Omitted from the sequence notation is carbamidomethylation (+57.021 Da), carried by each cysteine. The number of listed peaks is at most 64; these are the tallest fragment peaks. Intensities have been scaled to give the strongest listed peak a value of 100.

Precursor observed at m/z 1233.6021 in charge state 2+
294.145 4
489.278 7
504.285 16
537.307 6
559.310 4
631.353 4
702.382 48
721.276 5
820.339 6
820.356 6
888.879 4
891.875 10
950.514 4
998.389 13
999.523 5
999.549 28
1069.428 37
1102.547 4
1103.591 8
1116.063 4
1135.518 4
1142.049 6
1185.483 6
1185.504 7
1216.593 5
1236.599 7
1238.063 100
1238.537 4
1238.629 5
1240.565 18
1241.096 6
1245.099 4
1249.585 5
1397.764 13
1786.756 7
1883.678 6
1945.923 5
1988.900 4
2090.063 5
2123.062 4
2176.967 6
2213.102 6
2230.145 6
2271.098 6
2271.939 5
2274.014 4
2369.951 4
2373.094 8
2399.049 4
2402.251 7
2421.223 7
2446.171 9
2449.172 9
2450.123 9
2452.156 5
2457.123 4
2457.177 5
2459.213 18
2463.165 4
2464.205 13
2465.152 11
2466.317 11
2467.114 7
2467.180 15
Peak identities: 294.15 -> y2; 504.29 -> y4; 702.38 -> y6; 999.55 -> y9; 1397.76 -> y13; 998.39 -> b10; 1069.43 -> b11; 537.31 -> internal PTPIQ
Interpretation: SGSAMDSNFTAPVTTPSIPTPIQF
P(correct): 0.80
Neutral mass: 2465.190 Da

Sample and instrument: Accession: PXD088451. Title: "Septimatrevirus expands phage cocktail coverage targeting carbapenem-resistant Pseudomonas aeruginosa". Enzymatic digestion was performed using trypsin. Instrument of acquisition: timsTOF HT.